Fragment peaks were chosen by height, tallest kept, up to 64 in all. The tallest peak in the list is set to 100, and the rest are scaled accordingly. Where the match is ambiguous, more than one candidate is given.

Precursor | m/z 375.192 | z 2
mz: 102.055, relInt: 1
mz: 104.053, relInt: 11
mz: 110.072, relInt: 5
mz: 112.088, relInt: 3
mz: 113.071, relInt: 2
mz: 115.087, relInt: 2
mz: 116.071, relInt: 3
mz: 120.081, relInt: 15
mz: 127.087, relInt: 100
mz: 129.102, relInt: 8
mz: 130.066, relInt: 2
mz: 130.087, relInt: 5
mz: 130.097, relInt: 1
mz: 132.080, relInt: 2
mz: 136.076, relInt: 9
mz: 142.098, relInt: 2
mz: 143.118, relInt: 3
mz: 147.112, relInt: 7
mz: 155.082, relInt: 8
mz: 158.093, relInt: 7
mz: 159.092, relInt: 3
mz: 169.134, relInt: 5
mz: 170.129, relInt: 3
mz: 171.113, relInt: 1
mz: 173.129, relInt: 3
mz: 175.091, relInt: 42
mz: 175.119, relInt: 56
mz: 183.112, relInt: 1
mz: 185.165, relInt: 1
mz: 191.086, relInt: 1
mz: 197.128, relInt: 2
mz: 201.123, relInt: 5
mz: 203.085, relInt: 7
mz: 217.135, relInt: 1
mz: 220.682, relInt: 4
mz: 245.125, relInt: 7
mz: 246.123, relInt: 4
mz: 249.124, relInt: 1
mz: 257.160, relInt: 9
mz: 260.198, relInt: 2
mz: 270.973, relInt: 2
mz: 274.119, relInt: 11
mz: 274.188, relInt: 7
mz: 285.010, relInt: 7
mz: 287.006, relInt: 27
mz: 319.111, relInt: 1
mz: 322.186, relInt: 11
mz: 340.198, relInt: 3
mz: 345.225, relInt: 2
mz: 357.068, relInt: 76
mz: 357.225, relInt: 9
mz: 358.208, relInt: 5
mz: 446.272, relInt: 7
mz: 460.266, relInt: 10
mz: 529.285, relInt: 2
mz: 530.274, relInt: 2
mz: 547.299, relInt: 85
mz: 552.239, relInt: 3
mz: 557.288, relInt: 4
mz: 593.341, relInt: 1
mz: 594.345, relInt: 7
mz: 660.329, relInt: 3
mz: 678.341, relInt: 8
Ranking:
- AMAMAVR - 99%
Elemental formula: C30H56N10O8S2
Monoisotopic mass: 748.3724 Da
Share of listed intensity explained: 39%
Cleavages seen: 6 of 6
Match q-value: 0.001
Observed mass: 748.369 Da
Residues the ladder does not order: none
Marked peaks: y(1) +R = 175.119; y(2) +V = 274.188; y(3) +A = 345.225; y(5) +AM = 547.299; y(6) +M = 678.341; b(2) +AM = 203.085; b(3) +A = 274.119; y(1)-NH3 = 158.093; y(2)-NH3 = 257.160; y(5)-NH3 = 530.274; a(2) = 175.091; a(3) = 246.123; M immonium = 104.053; R-NH3 immonium = 112.088

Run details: Digestion: trypsin. The measurements were made on Orbitrap Fusion. Note that fragments of known charge are reported as if singly charged.